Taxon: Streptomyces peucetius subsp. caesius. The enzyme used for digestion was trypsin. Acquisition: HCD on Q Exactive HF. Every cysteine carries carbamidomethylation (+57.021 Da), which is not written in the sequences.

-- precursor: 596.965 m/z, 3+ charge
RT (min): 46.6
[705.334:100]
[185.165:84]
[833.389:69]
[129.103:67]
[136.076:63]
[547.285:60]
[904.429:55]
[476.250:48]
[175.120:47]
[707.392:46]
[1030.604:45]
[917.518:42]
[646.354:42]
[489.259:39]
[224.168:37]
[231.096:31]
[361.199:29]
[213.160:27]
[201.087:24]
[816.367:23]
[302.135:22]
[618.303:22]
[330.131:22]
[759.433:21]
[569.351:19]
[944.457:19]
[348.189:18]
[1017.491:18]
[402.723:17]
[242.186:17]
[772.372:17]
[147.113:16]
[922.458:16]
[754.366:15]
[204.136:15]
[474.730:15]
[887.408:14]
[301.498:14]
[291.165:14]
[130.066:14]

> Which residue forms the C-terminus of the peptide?
The residue is arginine (R).

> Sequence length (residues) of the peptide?
It has 15 residues.

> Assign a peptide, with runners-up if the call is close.
LVTEAEELAQSEQWR, almost certain, 99%

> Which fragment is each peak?
175.120: y1, 185.165: a2, 201.087: EA internal, 213.160: b2, 231.096: TE internal, 302.135: TEA internal, 330.131: EAE internal, 361.199: y2, 489.259: y3, 618.303: y4, 705.334: y5, 754.366: b7-H2O, 772.372: b7, 816.367: y6-NH3, 833.389: y6, 887.408: y7-NH3, 904.429: y7

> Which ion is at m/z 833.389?
The ion at m/z 833.389 is y6, corresponding to the last 6 residues (QSEQWR), charge 1+.

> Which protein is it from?
DUF349 domain-containing protein (OGH68_06205, A0ABY6I2P8), residues 128 to 142.